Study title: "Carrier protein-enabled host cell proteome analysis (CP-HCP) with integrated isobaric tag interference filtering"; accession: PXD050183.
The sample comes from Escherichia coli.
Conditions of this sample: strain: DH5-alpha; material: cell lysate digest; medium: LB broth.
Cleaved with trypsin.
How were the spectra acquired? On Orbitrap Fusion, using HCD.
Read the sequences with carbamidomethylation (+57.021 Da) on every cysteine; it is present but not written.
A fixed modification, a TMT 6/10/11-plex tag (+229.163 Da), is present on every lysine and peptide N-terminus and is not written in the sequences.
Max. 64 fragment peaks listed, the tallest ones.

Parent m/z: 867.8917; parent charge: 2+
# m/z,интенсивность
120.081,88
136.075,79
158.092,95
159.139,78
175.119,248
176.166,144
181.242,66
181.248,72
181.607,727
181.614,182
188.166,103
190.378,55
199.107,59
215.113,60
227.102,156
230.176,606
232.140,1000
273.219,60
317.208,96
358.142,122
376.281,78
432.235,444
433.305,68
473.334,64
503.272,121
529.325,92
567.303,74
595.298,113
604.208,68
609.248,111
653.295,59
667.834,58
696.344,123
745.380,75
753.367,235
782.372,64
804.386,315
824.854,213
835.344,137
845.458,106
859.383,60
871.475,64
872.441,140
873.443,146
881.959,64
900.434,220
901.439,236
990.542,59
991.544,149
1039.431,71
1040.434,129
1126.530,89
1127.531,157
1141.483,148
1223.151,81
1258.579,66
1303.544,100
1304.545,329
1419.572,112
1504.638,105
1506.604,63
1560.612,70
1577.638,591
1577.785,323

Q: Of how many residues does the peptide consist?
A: 13 amino acid residues.

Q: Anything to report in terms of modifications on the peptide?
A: Modifications to report: none.

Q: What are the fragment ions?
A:
120.08  Imm-F
136.08  Imm-Y
158.09  y1-NH3
175.12  y1
215.11  y2-NH3
232.14  y2
317.21  b1
358.14  int. PEM
432.24  b2
567.30  a3
595.30  b3
604.21  int. PEMMD
609.25  y5
696.34  b4
753.37  b5
835.34  y7
859.38  prec-NH3++
872.44  a6
873.44  a6 iso1
900.43  b6
901.44  b6 iso1
1039.43  y9
1126.53  b8
1303.54  y11

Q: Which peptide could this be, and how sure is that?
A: SDYTGFPEMMDGR (99%)

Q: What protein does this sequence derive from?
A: Bifunctional purine biosynthesis protein PurH (purH, Q8X611), residues 55 to 67.